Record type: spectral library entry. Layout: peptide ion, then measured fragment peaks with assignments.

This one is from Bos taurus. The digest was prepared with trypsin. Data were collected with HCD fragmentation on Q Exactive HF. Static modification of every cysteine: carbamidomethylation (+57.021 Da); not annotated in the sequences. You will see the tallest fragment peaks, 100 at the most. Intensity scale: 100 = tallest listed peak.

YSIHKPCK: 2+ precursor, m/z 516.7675
110.071	57 [imm H]
115.086	7
129.102	35 [y1-H2O]
130.085	8 [y1-NH3]
136.076	53 [imm Y]
143.118	34
147.113	23 [y1]
155.081	7
158.092	5
166.061	7
171.113	19
173.128	19
175.119	32
178.086	7
185.164	9
186.124	4
198.125	5
201.124	5
204.134	20
215.141	7
223.107	28 [a2]
226.121	13
226.155	4
232.141	4
233.094	7 [b2-H2O]
239.117	7
240.136	6
243.134	13
244.165	18
251.102	30 [b2]
251.150	13
255.147	6
258.089	17
258.147	5
260.199	5
266.161	28
272.135	5
272.172	83
275.172	51
276.103	8
300.156	5
307.144	15 [y2]
320.170	6 [internal SIH-H2O]
326.173	16
331.197	8
335.179	39 [y5++]
338.180	9 [internal SIH]
354.138	9
371.189	6
386.187	12 [y3-H2O]
391.719	17 [y6++]
401.213	6
402.244	7
404.196	100 [y3]
416.225	12
426.234	7 [y7-H2O++]
435.235	25 [y7++]
446.227	8
452.724	8
460.239	6
466.276	12 [internal SIHK]
473.259	11
488.232	5
498.224	6
499.288	7
500.271	11
501.241	9 [b4]
507.758	11 [precursor-H2O++]
508.269	8
509.257	6
511.290	8
514.280	9 [y4-H2O]
532.290	43 [y4]
541.255	4
544.316	9
550.264	4
561.256	7
568.311	7
586.278	5
629.337	10 [b5]
651.341	5
662.295	12
669.347	40 [y5]
680.367	10
683.339	10
717.389	6
733.333	17
734.352	6
744.339	6
752.391	9
760.410	4
762.336	11
782.430	14 [y6]
788.425	9
809.412	32
844.377	8
862.374	18
863.395	7
869.471	18 [y7]
920.458	7
Assignment confidence: near certain, 99%